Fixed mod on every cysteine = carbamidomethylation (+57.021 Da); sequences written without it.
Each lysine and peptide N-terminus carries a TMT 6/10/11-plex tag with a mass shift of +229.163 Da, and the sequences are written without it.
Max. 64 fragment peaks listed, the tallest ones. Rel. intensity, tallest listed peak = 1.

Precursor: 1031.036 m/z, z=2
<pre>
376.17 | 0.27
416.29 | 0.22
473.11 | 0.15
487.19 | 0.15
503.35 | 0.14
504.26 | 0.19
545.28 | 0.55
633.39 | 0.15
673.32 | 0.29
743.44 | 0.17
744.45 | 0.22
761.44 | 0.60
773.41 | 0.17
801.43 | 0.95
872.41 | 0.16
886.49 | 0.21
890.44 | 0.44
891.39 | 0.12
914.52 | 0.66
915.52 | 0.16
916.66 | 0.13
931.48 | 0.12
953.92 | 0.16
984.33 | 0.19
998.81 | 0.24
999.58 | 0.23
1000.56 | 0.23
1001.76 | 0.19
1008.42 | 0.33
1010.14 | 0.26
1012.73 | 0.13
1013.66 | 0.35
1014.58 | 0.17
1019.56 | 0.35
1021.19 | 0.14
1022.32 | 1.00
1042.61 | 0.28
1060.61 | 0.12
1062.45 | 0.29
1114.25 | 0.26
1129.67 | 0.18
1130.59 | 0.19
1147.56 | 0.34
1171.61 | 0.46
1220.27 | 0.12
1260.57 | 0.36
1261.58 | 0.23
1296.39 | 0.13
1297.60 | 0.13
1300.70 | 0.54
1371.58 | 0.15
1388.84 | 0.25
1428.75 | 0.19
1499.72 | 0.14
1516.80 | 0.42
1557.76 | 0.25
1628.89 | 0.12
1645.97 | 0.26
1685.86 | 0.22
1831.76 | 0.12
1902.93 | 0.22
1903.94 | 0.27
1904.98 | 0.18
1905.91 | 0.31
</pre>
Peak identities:
1022.32  precursor-H2O++
801.43  b4
914.52  b5
761.44  y4
545.28  b2
1300.70  b8
1171.61  b7
890.44  y5
1516.80  y10
1260.57  y8
1019.56  y6
1147.56  y7
673.32  b3
1042.61  b6
376.17  y1
1645.97  y11
1557.76  b10
1388.84  y9
1261.58  y8 isotope
1685.86  b11
416.29  b1
744.45  y4-NH3
886.49  a5
1428.75  b9
504.26  y2
1130.59  y7-NH3
1129.67  y7-H2O
773.41  a4
743.44  y4-H2O
872.41  y5-H2O
915.52  b5 isotope
633.39  y3
1499.72  y10-NH3
1628.89  y11-NH3
891.39  y5 isotope
Peptide: WEQQLQEEQEQK
Conf.: confident
Modified residues: only the fixed ones | Elemental formula: C84[13C]8H143N21[15N]2O30 | Explained intensity: 67% | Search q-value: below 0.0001 | Residues the ladder does not order: none

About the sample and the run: Organism(s): Homo sapiens. The enzyme used for digestion was trypsin. Spectra from Orbitrap Fusion, fragmentation method CID. Low-resolution MS/MS; allow 0.5 m/z on fragment masses.